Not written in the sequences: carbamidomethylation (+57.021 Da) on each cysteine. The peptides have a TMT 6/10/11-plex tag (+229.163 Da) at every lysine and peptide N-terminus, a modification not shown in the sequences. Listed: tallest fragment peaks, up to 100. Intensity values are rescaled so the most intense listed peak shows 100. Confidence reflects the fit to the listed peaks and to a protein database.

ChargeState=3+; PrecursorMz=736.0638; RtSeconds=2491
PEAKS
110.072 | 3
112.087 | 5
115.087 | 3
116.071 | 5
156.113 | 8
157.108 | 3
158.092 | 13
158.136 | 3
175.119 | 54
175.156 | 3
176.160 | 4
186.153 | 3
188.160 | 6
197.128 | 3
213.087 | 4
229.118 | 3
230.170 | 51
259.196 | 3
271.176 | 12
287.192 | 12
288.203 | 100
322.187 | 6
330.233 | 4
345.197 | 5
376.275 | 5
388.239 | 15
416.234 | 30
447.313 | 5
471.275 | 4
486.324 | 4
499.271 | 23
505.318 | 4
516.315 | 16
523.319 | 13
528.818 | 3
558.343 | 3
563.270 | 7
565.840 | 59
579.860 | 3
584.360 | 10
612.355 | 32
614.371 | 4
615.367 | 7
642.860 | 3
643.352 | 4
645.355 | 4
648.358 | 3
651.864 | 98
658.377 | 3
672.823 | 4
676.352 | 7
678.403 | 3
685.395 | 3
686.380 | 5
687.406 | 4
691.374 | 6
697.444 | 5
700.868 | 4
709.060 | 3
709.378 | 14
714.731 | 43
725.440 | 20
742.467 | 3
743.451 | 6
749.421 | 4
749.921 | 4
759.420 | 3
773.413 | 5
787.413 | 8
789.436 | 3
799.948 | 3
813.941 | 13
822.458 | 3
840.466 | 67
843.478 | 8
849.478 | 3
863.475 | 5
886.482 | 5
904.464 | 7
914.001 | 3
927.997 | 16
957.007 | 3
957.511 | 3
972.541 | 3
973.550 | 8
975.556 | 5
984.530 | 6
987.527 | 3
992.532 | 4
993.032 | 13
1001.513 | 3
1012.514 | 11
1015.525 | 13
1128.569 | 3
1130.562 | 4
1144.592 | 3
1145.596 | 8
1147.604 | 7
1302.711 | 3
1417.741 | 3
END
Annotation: 175.12 [y1 +R]; 288.20 [y2 +I]; 516.32 [y4 +VE]; 645.36 [y5 +E]; 773.41 [y6 +Q]; 565.84 [y7++ +K]; 1302.71 [y9 +GD]; 651.86 [y9++]; 1417.74 [y10 +N(deam)]; 709.38 [y10++]; 822.46 [y12++ +LL]; 287.19 [b1 +G]; 416.23 [b2 +E]; 563.27 [b3 +M(ox)]; 676.35 [b4 +L]; 789.44 [b5 +L]; 904.46 [b6 +N(deam)]; 157.11 [y1-H2O]; 158.09 [y1-NH3]; 271.18 [y2-NH3]; 642.86 [y9-H2O++]; 643.35 [y9-NH3++]; 700.87 [y10-NH3++]; 813.94 [y12-NH3++]; 499.27 [b3-CH4SO]; 612.36 [b4-CH4SO]; 725.44 [b5-CH4SO]; 840.47 [b6-CH4SO]; 1012.51 [b8-CH4SO]; 259.20 [a1]; 388.24 [a2]; 648.36 [a4]; 714.73 [precursor-CH4SO+++]; 229.12 [internal LN(deam)]; 486.32 [internal KQ]; 615.37 [internal KQE]; 658.38 [internal GDKQ]; 112.09 [immonium R-NH3]; 230.17 [cleaved tag]
Proposed peptide: GEM(ox)LLN(deam)GDKQEVEIR
Est. probability: 99%
Lower-ranked matches: none in contention
Mods: oxidation on M3 and deamidation on N6; Formula: C88[13C]8H162N22[15N]2O32S; Theoretical neutral mass: 2205.1717 Da; Error: -1.0 ppm; Share of listed intensity explained: 72%; Bonds covered: 12 of 14; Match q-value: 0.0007; Source protein: Queuosine 5'-phosphate N-glycosylase/hydrolase (QNG1, G3X8U3); Stretches of unproven order: G7-D8, V12-E13

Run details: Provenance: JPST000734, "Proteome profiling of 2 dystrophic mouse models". Derived from Mus musculus. Recorded for this sample: strain: C57BL/6 background; material: tibialis anterior muscle; health: mixed: healthy and Duchenne muscular dystrophy models; time: 16 weeks of age; multiplexed genotypes: wild type, mdx, mdx52 (3 mice each); fraction: IEF fraction 19. Peptides were generated by digestion with trypsin. Instrument: Q Exactive; fragmentation: HCD.